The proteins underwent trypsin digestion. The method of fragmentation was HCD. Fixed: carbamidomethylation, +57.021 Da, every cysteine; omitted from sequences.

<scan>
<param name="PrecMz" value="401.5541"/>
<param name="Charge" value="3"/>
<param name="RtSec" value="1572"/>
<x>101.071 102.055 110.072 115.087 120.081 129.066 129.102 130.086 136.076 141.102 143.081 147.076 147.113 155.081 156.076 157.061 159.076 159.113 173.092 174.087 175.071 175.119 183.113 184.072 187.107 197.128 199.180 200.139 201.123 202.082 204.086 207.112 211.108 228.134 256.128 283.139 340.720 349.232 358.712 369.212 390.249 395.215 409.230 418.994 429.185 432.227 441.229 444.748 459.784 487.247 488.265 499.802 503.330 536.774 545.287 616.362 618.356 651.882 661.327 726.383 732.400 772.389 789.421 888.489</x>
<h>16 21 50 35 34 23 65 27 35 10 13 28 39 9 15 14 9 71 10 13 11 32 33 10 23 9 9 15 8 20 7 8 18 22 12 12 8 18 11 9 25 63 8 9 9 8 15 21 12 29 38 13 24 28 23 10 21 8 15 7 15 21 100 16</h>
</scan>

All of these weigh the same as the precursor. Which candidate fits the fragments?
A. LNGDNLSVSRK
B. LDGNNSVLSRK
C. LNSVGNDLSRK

LNSVGNDLSRK, option C. How many b and y ions does each candidate match? 5 for A, 4 for B and 12 for C.

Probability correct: 99%
Assignments: y1 at 147.113, y3 at 390.249, y4 at 503.330, y5 at 618.356, y6 at 732.400, y7 at 789.421, y7²⁺ at 395.215, y8 at 888.489, y8²⁺ at 444.748, y9²⁺ at 488.265, y10²⁺ at 545.287, b2 at 228.134, y1-H2O at 129.102, y1-NH3 at 130.086, y7-NH3 at 772.389, y10-NH3²⁺ at 536.774, b2-NH3 at 211.108, a2 at 200.139